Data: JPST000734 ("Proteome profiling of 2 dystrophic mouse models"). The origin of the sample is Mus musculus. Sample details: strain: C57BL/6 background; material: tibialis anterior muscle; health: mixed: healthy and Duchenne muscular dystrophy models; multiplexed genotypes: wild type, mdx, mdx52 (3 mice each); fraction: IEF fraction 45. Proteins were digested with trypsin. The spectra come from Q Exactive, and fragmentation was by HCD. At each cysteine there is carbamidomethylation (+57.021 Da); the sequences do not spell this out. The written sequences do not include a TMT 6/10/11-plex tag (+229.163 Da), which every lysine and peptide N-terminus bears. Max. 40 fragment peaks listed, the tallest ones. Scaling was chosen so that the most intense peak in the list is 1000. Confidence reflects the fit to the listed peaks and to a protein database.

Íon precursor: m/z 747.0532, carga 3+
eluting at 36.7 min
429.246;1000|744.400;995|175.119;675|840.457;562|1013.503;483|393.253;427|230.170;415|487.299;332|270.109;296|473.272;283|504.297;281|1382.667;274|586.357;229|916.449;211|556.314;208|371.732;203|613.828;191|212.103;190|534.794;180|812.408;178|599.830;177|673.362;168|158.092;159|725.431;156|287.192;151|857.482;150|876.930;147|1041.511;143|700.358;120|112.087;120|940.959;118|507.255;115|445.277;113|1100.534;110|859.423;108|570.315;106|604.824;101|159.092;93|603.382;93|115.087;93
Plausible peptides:
* GWLRDPNASPGDAGEQAIR | 0.99
Modifications: only the fixed ones
Calculated monoisotopic mass: 2238.1344 Da
Explained intensity: 85%
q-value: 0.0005
Protein match: Vinculin (Vcl, Q64727)
Location: 282-300
Taxon: Mus musculus
Precursor neutral mass: 2238.138 Da
Stretches of unproven order: P6-N7, A17-I18
Ions assigned:
ion	m/z
y1	175.119
y4	487.299
y6	673.362
y7	744.400
y8	859.423
y9	916.449
y10	1013.503
y10++	507.255
y11	1100.534
y14	1382.667
b1	287.192
b2	473.272
b3	586.357
b4++	371.732
b5	857.482
b5++	429.246
b7++	534.794
b8++	570.315
b9++	613.828
b14++	812.408
b15++	876.930
b16++	940.959
y1-NH3	158.092
b4-NH3	725.431
b5-NH3	840.457
b9-H2O++	604.824
a2	445.277
int(PN)	212.103
int(PGD)	270.109
immonium R-NH3	112.087
immonium W	159.092
whole tag	230.170